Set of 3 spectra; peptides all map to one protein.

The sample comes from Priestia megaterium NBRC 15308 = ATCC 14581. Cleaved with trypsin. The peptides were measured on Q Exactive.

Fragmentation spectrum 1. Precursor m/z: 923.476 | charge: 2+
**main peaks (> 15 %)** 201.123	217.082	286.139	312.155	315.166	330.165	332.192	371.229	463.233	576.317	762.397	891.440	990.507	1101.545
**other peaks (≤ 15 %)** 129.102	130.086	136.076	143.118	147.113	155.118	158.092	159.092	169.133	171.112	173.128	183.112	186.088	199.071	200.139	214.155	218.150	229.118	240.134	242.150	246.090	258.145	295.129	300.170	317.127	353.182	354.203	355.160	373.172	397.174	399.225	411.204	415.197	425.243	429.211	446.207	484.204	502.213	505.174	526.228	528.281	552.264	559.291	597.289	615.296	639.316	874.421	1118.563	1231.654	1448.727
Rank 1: IGDISELQVEWLMNAK - 0.99
Ions assigned: {"129.102": "y1-H2O", "130.086": "y1-NH3", "143.118": "a2", "147.113": "y1", "158.092": "internal NA-CO", "159.092": "imm. W", "171.112": "b2", "186.088": "internal NA", "199.071": "internal SE-H2O", "200.139": "y2-H2O", "201.123": "y2-NH3", "214.155": "internal LQ-CO", "217.082": "internal SE", "218.150": "y2", "229.118": "internal DI", "242.150": "internal LQ", "246.090": "internal MN", "258.145": "a3", "286.139": "b3", "300.170": "internal WL", "312.155": "internal ISE-H2O", "315.166": "y3-NH3", "317.127": "internal MNA", "330.165": "internal ISE", "332.192": "y3", "371.229": "a4", "373.172": "internal GDIS", "399.225": "b4", "411.204": "internal EWL-H2O", "415.197": "internal VEW", "429.211": "internal EWL", "446.207": "y4-NH3", "463.233": "y4", "528.281": "internal VEWL", "559.291": "y5-NH3", "576.317": "y5", "597.289": "b6-H2O", "615.296": "b6", "762.397": "y6", "891.440": "y7", "990.507": "y8", "1101.545": "y9-NH3", "1118.563": "y9", "1231.654": "y10"}

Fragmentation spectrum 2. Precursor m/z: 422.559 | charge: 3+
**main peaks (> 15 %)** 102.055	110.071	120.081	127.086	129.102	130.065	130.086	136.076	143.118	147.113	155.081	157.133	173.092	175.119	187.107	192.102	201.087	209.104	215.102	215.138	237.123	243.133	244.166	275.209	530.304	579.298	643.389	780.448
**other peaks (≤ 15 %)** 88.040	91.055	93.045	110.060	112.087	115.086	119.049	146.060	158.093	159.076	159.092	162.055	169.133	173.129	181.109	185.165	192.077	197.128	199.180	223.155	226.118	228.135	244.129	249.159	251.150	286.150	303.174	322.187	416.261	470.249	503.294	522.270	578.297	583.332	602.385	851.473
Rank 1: AEDVAHLNIQR - 0.99
Ions assigned: {"88.040": "imm. D", "102.055": "imm. E", "110.071": "imm. H", "112.087": "imm. R-NH3", "158.093": "y1-NH3", "173.092": "a2", "175.119": "y1", "201.087": "b2", "286.150": "y2-NH3", "303.174": "y2", "322.187": "internal AHL", "416.261": "y3", "530.304": "y4", "643.389": "y5", "780.448": "y6"}

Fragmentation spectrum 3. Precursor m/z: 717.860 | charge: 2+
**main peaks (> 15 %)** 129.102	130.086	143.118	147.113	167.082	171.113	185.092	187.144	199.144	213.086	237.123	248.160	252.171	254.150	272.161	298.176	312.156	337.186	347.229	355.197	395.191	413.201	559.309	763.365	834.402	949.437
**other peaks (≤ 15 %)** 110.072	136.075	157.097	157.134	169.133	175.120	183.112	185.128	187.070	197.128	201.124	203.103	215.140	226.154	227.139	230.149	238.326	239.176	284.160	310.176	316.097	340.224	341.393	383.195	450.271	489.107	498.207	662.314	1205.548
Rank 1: GLTTIDATCPDVTK - 0.99
Ions assigned: {"129.102": "y1-H2O", "130.086": "y1-NH3", "143.118": "a2", "147.113": "y1", "171.113": "b2", "183.112": "internal VT-H2O", "185.092": "internal PD-CO", "187.070": "internal DA", "187.144": "internal LT-CO", "197.128": "internal LT-H2O", "201.124": "internal VT", "203.103": "internal TT", "213.086": "internal PD", "215.140": "internal LT", "230.149": "y2-H2O", "248.160": "y2", "254.150": "b3-H2O", "272.161": "b3", "312.156": "internal PDV", "316.097": "internal CPD", "347.229": "y3", "355.197": "b4-H2O", "413.201": "internal PDVT", "559.309": "y5", "662.314": "y6", "763.365": "y7", "834.402": "y8", "949.437": "y9"}

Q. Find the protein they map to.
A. 4-hydroxy-3-methylbut-2-enyl diphosphate reductase (ispH, A0A0B6AE61).

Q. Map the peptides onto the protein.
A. GLTTIDATCPDVTK (95-108), AEDVAHLNIQR (151-161), IGDISELQVEWLMNAK (247-262).

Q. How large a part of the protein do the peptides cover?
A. They cover 41 of 316 residues (13%).